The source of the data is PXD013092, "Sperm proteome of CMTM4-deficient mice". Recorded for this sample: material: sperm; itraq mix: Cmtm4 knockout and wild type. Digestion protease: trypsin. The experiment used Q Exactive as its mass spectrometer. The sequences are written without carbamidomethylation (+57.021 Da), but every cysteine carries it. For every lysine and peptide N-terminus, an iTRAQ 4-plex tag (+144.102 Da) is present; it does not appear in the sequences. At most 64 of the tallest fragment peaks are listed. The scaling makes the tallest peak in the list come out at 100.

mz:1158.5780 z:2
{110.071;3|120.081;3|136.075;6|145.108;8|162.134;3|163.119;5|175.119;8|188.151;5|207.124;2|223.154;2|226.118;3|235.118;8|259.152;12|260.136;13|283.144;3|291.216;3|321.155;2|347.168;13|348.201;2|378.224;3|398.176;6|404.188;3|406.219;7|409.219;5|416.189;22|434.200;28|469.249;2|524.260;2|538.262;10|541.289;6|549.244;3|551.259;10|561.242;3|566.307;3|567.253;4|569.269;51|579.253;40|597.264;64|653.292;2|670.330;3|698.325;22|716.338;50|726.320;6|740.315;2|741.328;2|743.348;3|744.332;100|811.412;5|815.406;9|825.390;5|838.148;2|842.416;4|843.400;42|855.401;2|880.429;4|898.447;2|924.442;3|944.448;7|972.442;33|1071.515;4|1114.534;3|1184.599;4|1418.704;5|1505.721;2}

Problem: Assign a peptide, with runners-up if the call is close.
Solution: NFYELSPHIFALSDEAYR
Match probability: 0.99

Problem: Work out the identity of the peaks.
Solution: b4+ = 698.325 | b1+ = 259.152 | y4+ = 538.262 | y1+ = 175.119 | intact tag = 145.108 | b2+ = 406.219 | a3+ = 541.289 | Imm-Y = 136.075 | y12+ = 1418.704 | b5+ = 811.412 | y3+ = 409.219 | b6-H2O+ = 880.429 | y9+ = 1071.515 | y10+ = 1184.599 | y8+ = 924.442 | Imm-F = 120.081 | Imm-H = 110.071 | a4+ = 670.330 | a2+ = 378.224 | b8-H2O+ = 1114.534 | y13+ = 1505.721 | y5+ = 653.292 | b6+ = 898.447 | y2-NH3+ = 321.155 | y6+ = 740.315